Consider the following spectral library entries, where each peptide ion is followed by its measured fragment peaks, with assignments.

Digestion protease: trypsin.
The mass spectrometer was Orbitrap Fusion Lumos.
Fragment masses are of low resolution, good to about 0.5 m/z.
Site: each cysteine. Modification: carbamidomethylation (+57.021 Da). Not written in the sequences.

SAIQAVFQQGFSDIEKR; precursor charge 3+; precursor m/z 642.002
120.2 (33) <immonium F>
129.2 (32)
131.3 (32) <a2>
136.2 (96)
147.1 (30)
157.2 (15) <y1-H2O>
159.1 (38) <b2>
175.2 (21) <y1>
185.1 (24)
187.2 (22)
199.2 (33)
200.2 (18)
201.2 (19)
207.2 (71)
227.2 (36)
229.2 (17)
235.2 (100)
242.2 (33)
244.1 (23) <a3>
246.3 (25)
272.3 (20) <b3>
276.3 (31)
299.2 (21)
303.3 (22) <y2>
313.3 (19)
343.2 (25)
345.3 (18)
348.3 (40)
357.2 (25)
392.9 (27)
447.7 (17) <y7 2+>
456.3 (20)
478.2 (21) <b9-H2O 2+>
504.5 (16)
540.3 (20) <y9 2+>
545.5 (26) <y4>
569.4 (22)
595.7 (34)
616.3 (20)
624.5 (24)
660.4 (17) <y5>
678.0 (62) <y11 2+>
682.7 (49)
727.5 (48) <y12 2+>
732.2 (67)
747.3 (28) <y6>
748.3 (16) <y6 13C>
753.4 (18)
762.8 (66) <y13 2+>
763.5 (21)
764.9 (19)
769.5 (18)
784.5 (29)
789.1 (27)
818.1 (57)
819.1 (16)
826.8 (38) <y14 2+>
894.5 (61) <y7>
895.5 (33) <y7 13C>
951.5 (52) <y8>
955.4 (17) <b9-H2O>
1007.5 (25)
1008.5 (18)
1079.5 (31) <y9>
Estimated confidence: confident, 99%

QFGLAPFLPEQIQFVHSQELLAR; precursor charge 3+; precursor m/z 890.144
110.2 (12) <immonium H>
120.1 (15) <immonium F>
136.2 (11)
157.2 (7) <y1-H2O>
159.1 (8)
169.1 (8)
175.2 (14) <y1>
199.4 (7)
211.2 (8)
217.1 (22)
223.2 (9)
227.2 (9)
230.2 (7)
231.2 (18)
245.1 (45)
246.2 (13) <y2>
248.2 (25) <a2>
249.2 (8)
251.3 (10)
258.2 (11) <b2-H2O>
259.1 (11)
276.2 (21) <b2>
315.3 (9)
316.2 (20) <b3-NH3>
318.2 (11)
333.2 (20) <b3>
355.2 (28)
358.2 (18)
359.2 (12) <y3>
389.2 (9)
400.3 (14)
401.3 (31)
427.3 (7)
428.2 (15) <b4-H2O>
429.2 (29) <b4-NH3>
430.2 (13)
446.2 (15) <b4>
468.3 (15)
472.3 (12) <y4>
477.4 (7) <y8 2+>
499.2 (16) <b5-H2O>
500.3 (13)
516.3 (9)
517.3 (11) <b5>
575.4 (8)
596.3 (10) <b6-H2O>
599.2 (8) <y15 3+>
712.4 (8)
729.4 (9) <y6>
776.6 (12)
785.5 (8)
816.5 (22) <y7>
826.4 (10)
856.5 (7) <b8-H2O>
880.2 (8)
884.5 (9) <parent-H2O 3+>
898.2 (100) <y15 2+>
953.5 (39) <y8>
954.4 (27) <y8 13C>
955.1 (13)
1052.6 (16) <y9>
1076.9 (36) <y18 2+>
1199.7 (14) <y10>
1327.7 (10) <y11>
Estimated confidence: confident, 99%